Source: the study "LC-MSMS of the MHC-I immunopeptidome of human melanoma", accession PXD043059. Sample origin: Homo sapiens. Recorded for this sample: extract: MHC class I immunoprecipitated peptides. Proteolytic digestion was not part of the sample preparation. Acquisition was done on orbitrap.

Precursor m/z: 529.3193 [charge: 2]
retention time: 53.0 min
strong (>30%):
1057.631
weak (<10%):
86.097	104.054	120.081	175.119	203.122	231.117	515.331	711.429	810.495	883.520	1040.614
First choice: MVVGRGLLGR
Reliability: 0.90
Mods: none; Molecular formula: C45H84N16O11S; Theoretical neutral mass: 1056.6226 Da; Mass error: +1.3 ppm; Matched intensity: 97%; Backbone bonds with an ion: 3 of 9; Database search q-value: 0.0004; Protein match: Hydroxyacylglutathione hydrolase, mitochondrial (HAGH, Q16775); Protein positions: 1-10; Taxon: Homo sapiens; Measured neutral mass: 1056.624 Da
Peak assignments: 86.097 = L/I immonium, 104.054 = M immonium, 175.119 = y1, 203.122 = a2, 231.117 = b2, 515.331 = y5, 711.429 = y7-NH3, 810.495 = y8-NH3, 883.520 = b9, 1057.631 = precursor